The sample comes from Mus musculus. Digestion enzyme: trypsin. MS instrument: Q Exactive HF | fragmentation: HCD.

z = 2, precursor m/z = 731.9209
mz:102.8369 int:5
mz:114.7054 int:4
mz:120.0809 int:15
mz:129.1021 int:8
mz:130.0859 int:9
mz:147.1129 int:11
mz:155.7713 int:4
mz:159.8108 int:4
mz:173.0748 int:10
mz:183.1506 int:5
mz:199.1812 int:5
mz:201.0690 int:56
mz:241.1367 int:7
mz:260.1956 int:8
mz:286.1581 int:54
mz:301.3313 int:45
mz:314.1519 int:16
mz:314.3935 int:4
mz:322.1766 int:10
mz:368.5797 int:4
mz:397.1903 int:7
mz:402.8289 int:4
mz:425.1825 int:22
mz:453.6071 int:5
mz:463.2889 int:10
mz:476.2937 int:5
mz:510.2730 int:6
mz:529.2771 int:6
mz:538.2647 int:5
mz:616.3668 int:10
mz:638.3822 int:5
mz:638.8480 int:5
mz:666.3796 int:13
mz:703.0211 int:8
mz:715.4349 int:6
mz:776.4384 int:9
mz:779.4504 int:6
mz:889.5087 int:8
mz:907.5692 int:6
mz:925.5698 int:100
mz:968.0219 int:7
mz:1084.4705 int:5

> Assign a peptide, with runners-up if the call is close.
[-17.0265]-QLPCIPLVENLLK
Reliability: confident

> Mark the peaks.
y1 at 147.1129; y2 at 260.1956; y5 at 616.3668; y6 at 715.4349; y8 at 925.5698; y8^2 at 463.2889; b3 at 322.1766; b4 at 425.1825; b5 at 538.2647; y1-H2O at 129.1021; y1-NH3 at 130.0859; y8-H2O at 907.5692; a4 at 397.1903; a5 at 510.2730; internal LPC at 314.1519; internal PLVENL at 666.3796